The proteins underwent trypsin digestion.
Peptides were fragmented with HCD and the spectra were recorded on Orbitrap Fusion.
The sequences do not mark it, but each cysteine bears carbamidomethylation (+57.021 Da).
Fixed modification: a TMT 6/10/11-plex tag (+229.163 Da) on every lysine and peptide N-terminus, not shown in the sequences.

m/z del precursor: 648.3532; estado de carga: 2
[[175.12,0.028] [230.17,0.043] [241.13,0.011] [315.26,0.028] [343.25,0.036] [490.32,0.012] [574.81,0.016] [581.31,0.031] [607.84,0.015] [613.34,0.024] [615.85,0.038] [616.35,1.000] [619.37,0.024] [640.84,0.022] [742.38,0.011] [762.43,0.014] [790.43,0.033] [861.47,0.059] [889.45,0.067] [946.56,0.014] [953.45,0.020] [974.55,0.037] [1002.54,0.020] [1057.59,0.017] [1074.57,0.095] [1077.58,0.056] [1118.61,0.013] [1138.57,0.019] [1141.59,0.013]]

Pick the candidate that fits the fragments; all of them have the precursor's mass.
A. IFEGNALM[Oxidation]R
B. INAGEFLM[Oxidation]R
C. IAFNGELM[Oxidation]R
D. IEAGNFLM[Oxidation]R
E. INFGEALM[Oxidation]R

The answer is A, IFEGNALM[Oxidation]R.

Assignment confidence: 99%
Identified fragments:
  175.12 y1+
  230.17 tag ion
  315.26 a1+
  343.25 b1+
  490.32 b2+
  613.34 y6-CH4SO+
  616.35 precursor-CH4SO++
  619.37 b3+
  742.38 y7-CH4SO+
  762.43 a5+
  790.43 b5+
  861.47 b6+
  889.45 y8-CH4SO+
  946.56 a7+
  953.45 y8+
  974.55 b7+
  1057.59 b8-CH4SO+